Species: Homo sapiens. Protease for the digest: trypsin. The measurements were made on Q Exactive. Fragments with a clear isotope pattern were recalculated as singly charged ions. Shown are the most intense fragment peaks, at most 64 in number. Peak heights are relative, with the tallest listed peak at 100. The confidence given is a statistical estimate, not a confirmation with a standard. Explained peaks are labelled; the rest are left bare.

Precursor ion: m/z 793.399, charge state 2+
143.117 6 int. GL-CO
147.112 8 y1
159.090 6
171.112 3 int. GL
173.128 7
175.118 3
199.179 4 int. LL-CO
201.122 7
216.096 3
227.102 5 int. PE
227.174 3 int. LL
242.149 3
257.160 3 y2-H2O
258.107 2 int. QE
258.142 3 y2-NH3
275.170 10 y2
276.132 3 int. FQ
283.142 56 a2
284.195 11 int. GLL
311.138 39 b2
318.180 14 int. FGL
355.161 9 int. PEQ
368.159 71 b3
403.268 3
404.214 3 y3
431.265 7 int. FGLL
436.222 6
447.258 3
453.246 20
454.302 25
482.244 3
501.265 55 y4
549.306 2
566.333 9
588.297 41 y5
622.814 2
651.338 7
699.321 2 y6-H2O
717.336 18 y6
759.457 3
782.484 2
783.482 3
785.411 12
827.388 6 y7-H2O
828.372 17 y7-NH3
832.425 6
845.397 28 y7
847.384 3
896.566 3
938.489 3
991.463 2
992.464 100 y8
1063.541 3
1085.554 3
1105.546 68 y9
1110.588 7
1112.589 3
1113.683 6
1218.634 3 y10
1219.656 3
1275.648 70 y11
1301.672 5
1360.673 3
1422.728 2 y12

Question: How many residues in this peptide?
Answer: The peptide has 13 residues.

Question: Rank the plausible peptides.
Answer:
1. YFGLLFQESPEQK 0.99

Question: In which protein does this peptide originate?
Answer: Band 4.1-like protein 2 (EPB41L2, O43491), residues 258 to 270.